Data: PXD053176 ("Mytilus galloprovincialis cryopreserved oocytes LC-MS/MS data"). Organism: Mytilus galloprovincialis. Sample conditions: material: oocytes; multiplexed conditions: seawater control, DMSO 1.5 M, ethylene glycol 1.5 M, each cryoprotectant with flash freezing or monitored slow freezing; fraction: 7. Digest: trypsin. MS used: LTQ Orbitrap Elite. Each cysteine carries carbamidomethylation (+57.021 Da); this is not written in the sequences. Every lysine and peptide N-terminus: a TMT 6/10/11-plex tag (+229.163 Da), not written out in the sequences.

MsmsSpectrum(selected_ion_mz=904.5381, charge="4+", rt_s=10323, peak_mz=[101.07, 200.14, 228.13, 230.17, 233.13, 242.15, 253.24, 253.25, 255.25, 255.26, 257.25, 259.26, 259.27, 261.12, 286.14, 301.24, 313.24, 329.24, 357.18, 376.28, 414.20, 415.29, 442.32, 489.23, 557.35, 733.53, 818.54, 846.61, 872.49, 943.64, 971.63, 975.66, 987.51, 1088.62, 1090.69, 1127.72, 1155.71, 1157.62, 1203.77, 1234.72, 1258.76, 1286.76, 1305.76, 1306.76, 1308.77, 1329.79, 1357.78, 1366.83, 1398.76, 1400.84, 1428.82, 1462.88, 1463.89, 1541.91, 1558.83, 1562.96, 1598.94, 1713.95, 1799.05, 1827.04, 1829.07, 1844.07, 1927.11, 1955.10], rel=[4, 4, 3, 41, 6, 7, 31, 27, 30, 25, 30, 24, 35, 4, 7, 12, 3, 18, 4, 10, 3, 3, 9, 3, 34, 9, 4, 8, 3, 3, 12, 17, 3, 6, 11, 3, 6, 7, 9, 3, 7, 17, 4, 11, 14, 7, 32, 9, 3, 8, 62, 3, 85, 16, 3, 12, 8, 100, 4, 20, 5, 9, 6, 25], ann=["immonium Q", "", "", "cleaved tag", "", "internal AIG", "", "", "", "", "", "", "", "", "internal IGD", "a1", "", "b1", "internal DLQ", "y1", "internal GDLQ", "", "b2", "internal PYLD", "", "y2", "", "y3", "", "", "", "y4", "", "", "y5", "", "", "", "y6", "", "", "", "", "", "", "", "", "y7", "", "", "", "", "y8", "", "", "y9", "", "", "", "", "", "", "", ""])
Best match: VINGKPSMAAIGDLQVVPYLDELKK
Probability correct: 90%
Chemical formula: C154[13C]16H284N34[15N]4O44S
Precursor mass error: -1.6 ppm
Bond coverage: 11 of 24
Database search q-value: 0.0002
Residues the ladder does not order: N3-V16